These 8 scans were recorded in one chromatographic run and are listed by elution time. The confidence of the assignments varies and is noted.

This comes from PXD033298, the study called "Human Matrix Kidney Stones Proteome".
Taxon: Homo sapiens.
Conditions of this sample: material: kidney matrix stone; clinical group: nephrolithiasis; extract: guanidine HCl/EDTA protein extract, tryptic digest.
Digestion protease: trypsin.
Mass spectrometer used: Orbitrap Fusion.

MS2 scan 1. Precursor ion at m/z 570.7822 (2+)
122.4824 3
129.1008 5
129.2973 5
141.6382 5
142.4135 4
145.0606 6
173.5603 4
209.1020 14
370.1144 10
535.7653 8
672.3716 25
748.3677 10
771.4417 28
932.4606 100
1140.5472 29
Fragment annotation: 209.1020 b2+ | 370.1144 b3+ | 672.3716 y6+ | 771.4417 y7+ | 932.4606 y8+ | 1140.5472 precursor+
Matches:
#1 AHC[+58.0055]VANVNVR	highly likely, 85%
Protein match: Neutrophil elastase (ELANE, P08246)
Taxon: Homo sapiens

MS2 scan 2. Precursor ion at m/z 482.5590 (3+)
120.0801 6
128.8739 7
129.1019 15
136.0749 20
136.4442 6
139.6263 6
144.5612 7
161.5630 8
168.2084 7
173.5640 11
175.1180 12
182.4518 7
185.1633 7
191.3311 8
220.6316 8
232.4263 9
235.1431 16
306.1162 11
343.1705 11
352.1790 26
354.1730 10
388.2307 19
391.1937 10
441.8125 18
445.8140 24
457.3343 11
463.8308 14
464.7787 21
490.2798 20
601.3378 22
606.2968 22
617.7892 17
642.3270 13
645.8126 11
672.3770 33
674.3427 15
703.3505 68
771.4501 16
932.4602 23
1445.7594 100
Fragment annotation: 175.1180 y1+ | 306.1162 b3+ | 388.2307 y3+ | 601.3378 y5+ | 606.2968 y11++ | 672.3770 y6+ | 771.4501 y7+ | 932.4602 y8+
Matches:
#1 M[+15.9949]SAAHC[+58.0055]VANVNVR	highly likely, 90%
Protein match: Neutrophil elastase (ELANE, P08246)
Taxon: Homo sapiens

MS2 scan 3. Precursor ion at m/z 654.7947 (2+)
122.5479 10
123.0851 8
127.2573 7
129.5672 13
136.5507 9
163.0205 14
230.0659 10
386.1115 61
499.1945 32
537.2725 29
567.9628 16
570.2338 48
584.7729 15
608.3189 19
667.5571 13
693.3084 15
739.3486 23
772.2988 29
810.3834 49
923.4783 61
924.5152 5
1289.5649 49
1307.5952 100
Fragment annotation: 386.1115 b3+ | 499.1945 b4+ | 537.2725 y5+ | 570.2338 b5+ | 608.3189 y6+ | 739.3486 y7+ | 772.2988 b7+ | 810.3834 y8+ | 923.4783 y9+
Matches:
#1 SC[+58.0055]HLAMAPNHAV	highly likely, 90%
Protein match: Lactotransferrin (LTF, P02788)
Taxon: Homo sapiens

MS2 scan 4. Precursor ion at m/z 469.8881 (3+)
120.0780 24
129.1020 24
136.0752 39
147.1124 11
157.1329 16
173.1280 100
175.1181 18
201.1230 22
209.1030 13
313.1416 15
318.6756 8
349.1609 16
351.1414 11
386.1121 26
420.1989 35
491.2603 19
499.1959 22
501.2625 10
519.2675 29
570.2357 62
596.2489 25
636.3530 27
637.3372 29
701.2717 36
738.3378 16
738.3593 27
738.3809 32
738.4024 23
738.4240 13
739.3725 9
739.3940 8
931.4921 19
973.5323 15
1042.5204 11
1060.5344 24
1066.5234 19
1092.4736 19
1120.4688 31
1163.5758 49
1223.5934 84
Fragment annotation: 318.6756 y6++ | 349.1609 PNH internal | 351.1414 b6++ | 386.1121 b3+ | 420.1989 APNH internal | 499.1959 b4+ | 519.2675 PNHAV internal | 570.2357 b5+ | 596.2489 b11++ | 636.3530 y6+ | 701.2717 b6+ | 1092.4736 a10+ | 1120.4688 b10+
Matches:
#1 SC[+58.0055]HLAMAPNHAVV	highly likely, 90%
Protein match: Lactotransferrin (LTF, P02788)
Taxon: Homo sapiens

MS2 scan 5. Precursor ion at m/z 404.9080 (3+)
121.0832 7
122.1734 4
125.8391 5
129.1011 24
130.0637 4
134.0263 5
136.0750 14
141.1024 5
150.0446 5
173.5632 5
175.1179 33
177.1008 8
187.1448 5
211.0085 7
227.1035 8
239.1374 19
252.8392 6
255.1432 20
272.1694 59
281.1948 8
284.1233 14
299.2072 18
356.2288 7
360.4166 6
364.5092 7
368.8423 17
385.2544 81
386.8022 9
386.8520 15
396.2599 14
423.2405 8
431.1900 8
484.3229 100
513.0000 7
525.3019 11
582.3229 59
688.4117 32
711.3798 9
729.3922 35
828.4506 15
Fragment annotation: 141.1024 b3-H2O++ | 175.1179 y1+ | 227.1035 PE internal | 255.1432 y2-NH3+ | 272.1694 y2+ | 281.1948 b3-H2O+ | 284.1233 PEG internal | 299.2072 b3+ | 385.2544 y3+ | 396.2599 b4+ | 431.1900 PEGF internal | 484.3229 y4+ | 525.3019 b5+ | 582.3229 b6+ | 688.4117 y6+ | 711.3798 b7-H2O+ | 729.3922 b7+
Matches:
#1 KAVPEGFVIPR	almost certain, 99%
Monoisotopic mass: 1211.7026 Da
Error: -0.4 ppm
Protein match: Nicotinamide phosphoribosyltransferase (NAMPT, P43490)
Taxon: Homo sapiens
Residues the ladder does not order: K1-V3

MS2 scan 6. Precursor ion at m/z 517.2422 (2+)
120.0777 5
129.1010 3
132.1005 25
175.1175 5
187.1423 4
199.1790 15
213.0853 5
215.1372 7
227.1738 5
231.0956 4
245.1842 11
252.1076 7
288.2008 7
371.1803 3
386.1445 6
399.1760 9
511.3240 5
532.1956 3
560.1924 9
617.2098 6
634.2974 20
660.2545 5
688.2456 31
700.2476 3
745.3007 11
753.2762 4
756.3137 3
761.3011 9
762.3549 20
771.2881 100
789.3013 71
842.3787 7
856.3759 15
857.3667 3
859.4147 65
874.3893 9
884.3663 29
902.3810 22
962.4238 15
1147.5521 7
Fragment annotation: 120.0777 imm(F) | 132.1005 y1+ | 187.1423 TL-CO internal | 215.1372 TL internal | 227.1738 y2-H2O+ | 245.1842 y2+ | 252.1076 b3+ | 371.1803 a4+ | 386.1445 b8-H2O++ | 399.1760 b4+ | 532.1956 a5+ | 560.1924 b5+ | 617.2098 b6+ | 660.2545 a7+ | 688.2456 b7+ | 761.3011 a8+ | 771.2881 b8-H2O+ | 789.3013 b8+ | 884.3663 b9-H2O+ | 902.3810 b9+
Matches:
#1 GGHFC[+58.0055]GATLI	highly likely, 90%
Protein match: Neutrophil elastase (ELANE, P08246)
Taxon: Homo sapiens

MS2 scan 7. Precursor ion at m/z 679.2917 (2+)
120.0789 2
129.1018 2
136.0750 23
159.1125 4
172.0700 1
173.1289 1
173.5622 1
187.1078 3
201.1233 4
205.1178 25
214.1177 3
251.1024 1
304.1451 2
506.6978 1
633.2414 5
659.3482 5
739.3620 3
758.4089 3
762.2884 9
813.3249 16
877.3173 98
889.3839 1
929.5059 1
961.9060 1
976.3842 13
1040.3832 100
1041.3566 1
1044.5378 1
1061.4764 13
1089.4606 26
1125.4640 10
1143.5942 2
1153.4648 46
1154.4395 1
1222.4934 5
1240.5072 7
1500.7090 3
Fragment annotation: 136.0750 imm(Y) | 173.1289 LS-CO internal | 187.1078 y2-H2O+ | 201.1233 LS internal | 205.1178 y2+ | 304.1451 b2+ | 633.2414 b5+ | 762.2884 b6+ | 813.3249 b7-CH4SO+ | 877.3173 b7+ | 976.3842 b8-CH4SO+ | 1040.3832 b8+ | 1089.4606 b9-CH4SO+ | 1125.4640 a9+ | 1153.4648 b9+ | 1222.4934 b10-H2O+ | 1240.5072 b10+
Matches:
#1 RM[+15.9949]PC[+58.0055]AEDYLSV	highly likely, 90%
Protein match: Albumin (ALB, P02768)
Taxon: Homo sapiens

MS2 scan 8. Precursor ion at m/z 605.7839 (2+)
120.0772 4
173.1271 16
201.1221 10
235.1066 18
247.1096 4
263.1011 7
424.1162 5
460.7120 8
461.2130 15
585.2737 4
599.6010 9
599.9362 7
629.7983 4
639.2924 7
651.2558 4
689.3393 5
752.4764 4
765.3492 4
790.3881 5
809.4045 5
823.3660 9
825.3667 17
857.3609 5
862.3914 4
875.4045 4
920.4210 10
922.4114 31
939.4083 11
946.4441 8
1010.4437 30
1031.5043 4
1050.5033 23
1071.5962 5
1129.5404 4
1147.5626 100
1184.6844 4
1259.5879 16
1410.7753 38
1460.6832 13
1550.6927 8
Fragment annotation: 173.1271 a2+ | 201.1221 b2+ | 639.2924 y5+ | 825.3667 y6+ | 875.4045 y7-CH4SO+ | 939.4083 y7+ | 946.4441 y8-CH4SO+ | 1010.4437 y8+
Matches:
#1 SLANWM[+15.9949]C[+58.0055]LAK	more likely than not, 70%